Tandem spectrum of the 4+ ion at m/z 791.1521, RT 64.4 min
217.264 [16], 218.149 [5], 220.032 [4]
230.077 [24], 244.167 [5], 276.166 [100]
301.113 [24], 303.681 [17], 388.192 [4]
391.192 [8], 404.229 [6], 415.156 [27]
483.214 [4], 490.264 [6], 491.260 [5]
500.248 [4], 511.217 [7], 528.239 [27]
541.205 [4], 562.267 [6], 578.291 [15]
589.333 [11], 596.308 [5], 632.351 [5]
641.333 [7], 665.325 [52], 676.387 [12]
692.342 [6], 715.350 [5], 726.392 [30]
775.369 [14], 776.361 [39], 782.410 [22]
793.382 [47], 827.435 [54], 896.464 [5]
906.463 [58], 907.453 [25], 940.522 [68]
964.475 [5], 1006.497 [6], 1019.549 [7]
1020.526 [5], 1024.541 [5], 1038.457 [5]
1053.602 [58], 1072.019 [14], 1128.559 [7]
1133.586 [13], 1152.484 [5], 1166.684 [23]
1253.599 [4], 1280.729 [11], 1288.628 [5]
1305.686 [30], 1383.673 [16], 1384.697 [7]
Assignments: 218.149 y2, 404.229 y3, 491.260 y4, 578.291 y5, 665.325 y6, 793.382 y7, 906.463 y8, 1019.549 y9, 1133.586 y10, 562.267 b10++, 1383.673 b12, 692.342 b12++, 964.475 b17++, 1072.019 b19++, 1128.559 b20++, 775.369 y7-H2O, 776.361 y7-NH3, 388.192 y7-H2O++, 1006.497 b18-NH3++
Call: IGISKEEHDNFIKNSSQTNLLQSSSWAK - fairly confident
Modifications: none | Formula: C137H217N39O47 | Precursor mass error: +0.1 ppm | Share of listed intensity explained: 32% | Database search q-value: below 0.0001 | From protein: Aminoacyltransferase (IGS65_004440, A0AAX1K6G2) | Residues: 6-33 | Observed mass: 3160.579 Da
Another precursor seems to contribute: NDANLLLTHVVDTR/2 at m/z 790.92, with 230.077 b2, 276.166 y2, 301.113 b3, 391.192 y3, 415.156 b4, 528.239 b5, 827.435 y7, 940.522 y8, 1053.602 y9, 1166.684 y10, 1280.729 y11

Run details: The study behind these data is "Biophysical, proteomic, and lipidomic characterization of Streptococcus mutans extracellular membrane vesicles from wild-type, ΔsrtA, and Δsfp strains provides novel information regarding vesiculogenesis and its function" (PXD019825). Sample: Streptococcus mutans serotype C. Recorded for this sample: material: cytoplasmic membrane; medium: Terleckyj defined medium; genotype: wild type. Enzymatic digestion was performed using trypsin. The peptides were measured on Q Exactive HF.